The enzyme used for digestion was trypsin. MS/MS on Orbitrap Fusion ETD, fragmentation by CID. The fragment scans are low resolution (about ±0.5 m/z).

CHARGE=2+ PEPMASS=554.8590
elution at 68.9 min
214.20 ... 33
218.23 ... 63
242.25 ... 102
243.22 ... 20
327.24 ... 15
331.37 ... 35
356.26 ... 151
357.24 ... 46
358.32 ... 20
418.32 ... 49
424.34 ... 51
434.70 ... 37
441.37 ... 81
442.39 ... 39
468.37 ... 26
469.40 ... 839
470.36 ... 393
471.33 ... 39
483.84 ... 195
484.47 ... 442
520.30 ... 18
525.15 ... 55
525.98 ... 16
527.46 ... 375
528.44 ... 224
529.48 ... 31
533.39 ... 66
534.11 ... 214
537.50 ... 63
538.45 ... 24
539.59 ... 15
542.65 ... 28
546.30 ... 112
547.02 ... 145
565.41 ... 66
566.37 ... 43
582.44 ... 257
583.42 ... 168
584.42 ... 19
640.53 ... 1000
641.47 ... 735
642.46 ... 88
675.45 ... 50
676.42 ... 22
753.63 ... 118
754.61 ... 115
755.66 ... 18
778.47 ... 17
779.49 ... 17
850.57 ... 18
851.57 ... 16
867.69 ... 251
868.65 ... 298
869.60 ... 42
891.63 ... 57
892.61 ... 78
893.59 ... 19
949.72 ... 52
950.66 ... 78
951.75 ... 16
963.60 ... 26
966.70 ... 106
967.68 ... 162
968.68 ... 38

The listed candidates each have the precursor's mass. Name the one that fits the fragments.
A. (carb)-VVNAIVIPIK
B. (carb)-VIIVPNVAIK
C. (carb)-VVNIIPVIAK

Final answer: C, (carb)-VVNIIPVIAK. The number of matched b and y ions is 9 for A, 7 for B and 15 for C.

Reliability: 90%
Annotated peaks:
218.23: y2
331.37: y3
527.46: y5
640.53: y6
753.63: y7
867.69: y8
966.70: y9
483.84: y9^2+
242.25: b2
356.26: b3
469.40: b4
582.44: b5
891.63: b8
949.72: y9-17
565.41: b5-17
214.20: a2
441.37: a4
357.24: b3 iso1